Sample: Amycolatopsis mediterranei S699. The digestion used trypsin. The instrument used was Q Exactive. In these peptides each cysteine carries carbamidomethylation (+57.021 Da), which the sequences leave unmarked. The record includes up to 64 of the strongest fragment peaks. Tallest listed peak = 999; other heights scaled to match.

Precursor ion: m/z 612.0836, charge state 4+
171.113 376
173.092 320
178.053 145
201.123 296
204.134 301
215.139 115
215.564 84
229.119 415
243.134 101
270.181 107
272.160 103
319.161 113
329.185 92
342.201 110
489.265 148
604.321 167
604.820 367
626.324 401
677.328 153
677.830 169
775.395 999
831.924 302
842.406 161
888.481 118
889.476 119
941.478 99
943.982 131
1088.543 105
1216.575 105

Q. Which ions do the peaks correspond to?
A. [(204.134, "y2"), (319.161, "y3"), (489.265, "y5"), (626.324, "y6"), (842.406, "y8"), (941.478, "y9"), (1088.543, "y10"), (1216.575, "y11"), (677.328, "y12 2+"), (775.395, "y14 2+"), (831.924, "y15 2+"), (888.481, "y16 2+"), (171.113, "b2"), (270.181, "b3"), (943.982, "y17-H2O 2+"), (173.092, "int(TA)"), (201.123, "int(VT)"), (215.139, "int(EL-CO)"), (229.119, "int(VE)"), (243.134, "int(EL)"), (272.160, "int(VTA)"), (342.201, "int(VEL)"), (677.830, "y12 2+ iso1")]

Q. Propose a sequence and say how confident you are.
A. LGVTAVELLPVHQFVTDHGLDGK, 0.99